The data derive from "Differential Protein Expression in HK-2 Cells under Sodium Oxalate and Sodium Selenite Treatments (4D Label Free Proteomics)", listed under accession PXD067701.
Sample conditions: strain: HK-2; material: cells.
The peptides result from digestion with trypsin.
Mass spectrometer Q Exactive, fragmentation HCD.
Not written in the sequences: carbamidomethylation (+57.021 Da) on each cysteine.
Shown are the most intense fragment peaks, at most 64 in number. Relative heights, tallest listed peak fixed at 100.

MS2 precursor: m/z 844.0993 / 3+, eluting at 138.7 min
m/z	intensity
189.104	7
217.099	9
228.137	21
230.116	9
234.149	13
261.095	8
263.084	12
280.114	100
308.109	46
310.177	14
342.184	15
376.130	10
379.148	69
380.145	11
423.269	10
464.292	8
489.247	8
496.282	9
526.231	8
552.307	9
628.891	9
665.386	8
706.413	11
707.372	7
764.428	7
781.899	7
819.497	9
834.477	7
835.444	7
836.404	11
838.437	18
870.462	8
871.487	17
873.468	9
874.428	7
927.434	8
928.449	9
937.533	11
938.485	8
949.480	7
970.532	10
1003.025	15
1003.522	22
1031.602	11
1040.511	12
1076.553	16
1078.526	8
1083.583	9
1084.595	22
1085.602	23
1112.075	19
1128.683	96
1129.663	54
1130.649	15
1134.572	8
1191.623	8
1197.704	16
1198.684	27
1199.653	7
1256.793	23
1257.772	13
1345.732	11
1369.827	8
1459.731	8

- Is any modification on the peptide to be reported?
  Nope.

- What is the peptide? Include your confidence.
  CFAFMEMDEIKPGPIVIELYK (99%)

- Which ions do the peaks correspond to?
    280.114 a2
  308.109 b2
  310.177 y2
  379.148 b3
  464.292 int PGPIV
  552.307 y4
  628.891 y11 2+
  665.386 y5
  1003.025 y17 2+
  1003.522 y17 2+ iso1
  1031.602 y9
  1076.553 y18 2+
  1112.075 y19 2+
  1128.683 y10
  1369.827 y12

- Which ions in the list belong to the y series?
  y2, y4, y5, y9, y10, y11, y12, y17, y18 and y19.

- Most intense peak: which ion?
  Ion a2 is the peak at m/z 280.114: the first 2 residues (CF), charge 1+, minus CO.